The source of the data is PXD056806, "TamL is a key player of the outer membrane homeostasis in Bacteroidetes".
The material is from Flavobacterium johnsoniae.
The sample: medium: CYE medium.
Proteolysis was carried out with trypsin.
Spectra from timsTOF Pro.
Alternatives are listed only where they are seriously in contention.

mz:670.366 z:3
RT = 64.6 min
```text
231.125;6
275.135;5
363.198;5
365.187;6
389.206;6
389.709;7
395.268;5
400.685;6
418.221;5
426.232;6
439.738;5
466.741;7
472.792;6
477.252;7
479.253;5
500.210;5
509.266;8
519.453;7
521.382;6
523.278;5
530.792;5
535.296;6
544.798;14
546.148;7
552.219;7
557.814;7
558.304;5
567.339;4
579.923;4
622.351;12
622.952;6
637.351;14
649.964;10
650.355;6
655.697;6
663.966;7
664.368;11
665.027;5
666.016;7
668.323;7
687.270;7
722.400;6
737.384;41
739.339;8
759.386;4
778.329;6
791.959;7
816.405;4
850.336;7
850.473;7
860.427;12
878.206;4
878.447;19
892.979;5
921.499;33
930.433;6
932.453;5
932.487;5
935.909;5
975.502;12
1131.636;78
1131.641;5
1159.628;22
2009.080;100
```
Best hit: TQKHPNATPIALDIFNTK
Confidence: 90%
Elemental formula: C90H145N25O27
Calculated mass: 2008.0742 Da
Intensity explained: 60%
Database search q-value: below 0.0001
From protein: Saccharopine dehydrogenase, NADP-dependent (SAMN05444388_101580, A0A1M5GVA2)
Measured neutral mass: 2008.076 Da
Order not fixed by the main ion series: T1-A7, F15-K18
Fragment ions:
| m/z | ion |
|---|---|
| 389.206 | b7 2+ |
| 395.268 | PIAL internal |
| 477.252 | b4-H2O |
| 479.253 | b9-H2O 2+ |
| 509.266 | y4 |
| 544.798 | b10 2+ |
| 557.814 | y10-NH3 2+ |
| 622.351 | y5 |
| 664.368 | precursor-H2O 3+ |
| 737.384 | y6 |
| 759.386 | b7-H2O |
| 850.473 | y7 |
| 860.427 | b8-H2O |
| 878.447 | b8 |
| 921.499 | y8 |
| 975.502 | b9 |
| 1131.636 | a11 |
| 1131.641 | y10 |
| 1159.628 | b11 |
| 2009.080 | precursor |